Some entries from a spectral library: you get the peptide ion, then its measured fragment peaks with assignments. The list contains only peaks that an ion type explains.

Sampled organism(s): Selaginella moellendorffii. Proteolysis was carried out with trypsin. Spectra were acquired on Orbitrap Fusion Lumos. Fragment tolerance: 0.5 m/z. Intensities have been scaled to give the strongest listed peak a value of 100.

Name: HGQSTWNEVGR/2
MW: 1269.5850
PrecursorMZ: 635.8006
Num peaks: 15
331.2 31 y3
460.4 19 y4
574.4 11 y5
626.7 100 prec-H2O²⁺
760.7 10 y6
861.7 13 y7
940.7 80 b8
941.7 24 b8 13C
948.7 38 y8
949.6 12 y8 13C
1039.7 12 b9
1076.7 31 y9
1077.8 15 y9 13C
1133.8 29 y10
1134.9 18 y10 13C
How sure: 0.99

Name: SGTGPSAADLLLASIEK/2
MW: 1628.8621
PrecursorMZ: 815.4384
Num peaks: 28
476.4 29 y4
540.4 21 b7-H2O
547.5 30 y5
611.4 15 b8-H2O
660.6 34 y6
664.6 41 y13²⁺
693.2 47 y14²⁺
743.8 28 y15²⁺
772.2 11 y16²⁺
773.7 31 y7
806.7 50 prec-H2O²⁺
839.6 16 b10-H2O
886.8 19 y8
952.7 19 b11-H2O
953.7 12 b11-H2O 13C
970.7 16 b11
1001.8 51 y9
1002.8 17 y9 13C
1065.8 18 b12-H2O
1072.9 100 y10
1073.9 33 y10 13C
1083.9 12 b12
1136.8 20 b13-H2O
1143.9 27 y11
1145.0 12 y11 13C
1154.9 16 b13
1328.0 37 y13
1329.0 13 y13 13C
How sure: 0.99

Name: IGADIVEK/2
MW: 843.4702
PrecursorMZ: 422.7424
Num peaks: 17
171.1 8 b2
242.2 2 b3
276.2 2 y2
357.3 6 b4
375.3 4 y3
414.0 12 prec-H2O²⁺
488.5 6 y4
489.5 2 y4 13C
569.5 2 b6
603.5 12 y5
604.5 5 y5 13C
674.5 50 y6
675.5 21 y6 13C
698.6 4 b7
699.5 2 b7 13C
731.6 100 y7
732.6 46 y7 13C
How sure: 0.99

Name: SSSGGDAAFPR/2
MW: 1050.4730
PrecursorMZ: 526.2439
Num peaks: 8
272.3 12 y2
419.4 77 y3
491.4 16 b6
517.5 100 prec-H2O²⁺
561.5 10 y5
633.3 11 b8
780.5 10 b9
877.6 11 y9 or b10
How sure: 0.98